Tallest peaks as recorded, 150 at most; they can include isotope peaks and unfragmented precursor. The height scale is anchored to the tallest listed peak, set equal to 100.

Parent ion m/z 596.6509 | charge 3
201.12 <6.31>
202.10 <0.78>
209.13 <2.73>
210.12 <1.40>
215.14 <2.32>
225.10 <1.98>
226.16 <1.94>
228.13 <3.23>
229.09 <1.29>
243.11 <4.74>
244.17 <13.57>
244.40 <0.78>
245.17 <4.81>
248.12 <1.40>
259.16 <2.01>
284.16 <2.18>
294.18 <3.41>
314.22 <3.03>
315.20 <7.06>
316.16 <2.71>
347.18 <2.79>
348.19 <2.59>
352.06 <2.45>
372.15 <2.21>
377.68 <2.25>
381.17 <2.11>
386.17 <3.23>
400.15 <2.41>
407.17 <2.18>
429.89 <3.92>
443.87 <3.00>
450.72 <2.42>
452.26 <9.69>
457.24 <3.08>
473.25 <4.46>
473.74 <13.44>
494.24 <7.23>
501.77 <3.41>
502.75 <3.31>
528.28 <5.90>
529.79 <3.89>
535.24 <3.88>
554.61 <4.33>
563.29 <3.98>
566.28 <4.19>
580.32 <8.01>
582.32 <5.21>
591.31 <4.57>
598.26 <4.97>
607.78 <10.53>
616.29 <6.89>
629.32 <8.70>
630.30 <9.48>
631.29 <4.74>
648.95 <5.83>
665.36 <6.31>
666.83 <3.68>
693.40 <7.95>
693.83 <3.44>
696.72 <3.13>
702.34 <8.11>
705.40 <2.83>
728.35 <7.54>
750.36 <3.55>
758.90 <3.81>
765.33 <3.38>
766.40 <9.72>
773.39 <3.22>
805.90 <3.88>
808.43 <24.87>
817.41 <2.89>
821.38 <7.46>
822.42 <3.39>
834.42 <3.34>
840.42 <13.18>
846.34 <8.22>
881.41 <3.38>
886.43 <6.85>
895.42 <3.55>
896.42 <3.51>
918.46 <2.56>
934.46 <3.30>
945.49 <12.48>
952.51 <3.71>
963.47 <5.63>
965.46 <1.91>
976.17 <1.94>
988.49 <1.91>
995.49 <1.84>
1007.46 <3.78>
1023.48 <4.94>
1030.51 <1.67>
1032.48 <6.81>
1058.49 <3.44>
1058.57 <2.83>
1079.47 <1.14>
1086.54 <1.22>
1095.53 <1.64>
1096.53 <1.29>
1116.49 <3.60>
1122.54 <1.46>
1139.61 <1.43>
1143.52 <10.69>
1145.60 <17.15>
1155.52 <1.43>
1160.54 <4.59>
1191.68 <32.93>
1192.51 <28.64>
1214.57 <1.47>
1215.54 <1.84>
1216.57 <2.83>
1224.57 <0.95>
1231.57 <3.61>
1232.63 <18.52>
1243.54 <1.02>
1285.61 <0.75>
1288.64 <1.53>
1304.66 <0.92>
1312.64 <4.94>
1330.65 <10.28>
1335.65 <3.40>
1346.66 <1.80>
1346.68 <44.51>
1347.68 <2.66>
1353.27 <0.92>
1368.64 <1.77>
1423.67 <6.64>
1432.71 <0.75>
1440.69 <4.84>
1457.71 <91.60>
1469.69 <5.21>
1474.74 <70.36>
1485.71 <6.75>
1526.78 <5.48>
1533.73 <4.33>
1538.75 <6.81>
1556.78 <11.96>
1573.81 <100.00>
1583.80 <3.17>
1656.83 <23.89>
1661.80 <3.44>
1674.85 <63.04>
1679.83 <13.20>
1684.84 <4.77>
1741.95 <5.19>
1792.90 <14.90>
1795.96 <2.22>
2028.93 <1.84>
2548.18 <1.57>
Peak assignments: 201.12 (internal TV), 215.14 (b2), 226.16 (y2-H2O), 244.17 (y2), 245.17 (y2 M+1), 315.20 (y3), 452.26 (y4), 473.25 (y8++), 494.24 (internal HDIQ), 529.79 (y9++), 563.29 (y5-NH3), 580.32 (y5), 693.40 (y6), 808.43 (y7), 945.49 (y8), 1058.57 (y9), 1095.53 (b10), 1096.53 (b10 M+1), 1145.60 (y10), 1232.63 (y11), 1346.68 (y12), 1347.68 (y12 M+1), 1457.71 (y13-NH3), 1474.74 (y13), 1526.78 (b14-H2O), 1556.78 (y14-NH3), 1573.81 (y14), 1656.83 (y15-H2O), 1674.85 (y15)
Best candidate: LTVQNSSLHDIQHAPK
Estimated confidence: 99%
Modified residues: none | Formula: C77H126N24O25 | Share of listed intensity explained: 52% | Cleavages seen: 14 of 15 | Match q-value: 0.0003 | Protein: B-TFIID TATA-box binding protein associated factor 1 (Btaf1, E9QAE3) | Protein's organism: Mus musculus | Precursor neutral mass: 1786.931 Da

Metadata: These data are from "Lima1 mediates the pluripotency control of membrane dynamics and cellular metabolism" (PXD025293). Source species: Mus musculus. Recorded for this sample: treatment: proximity-dependent biotinylation of Lima1 interactors; extract: anti-biotin antibody enrichment of biotinylated peptides. The protein sample was treated with trypsin for digestion. The data come from timsTOF Pro. Where isotope peaks gave a fragment's charge, it was converted to its singly charged m/z.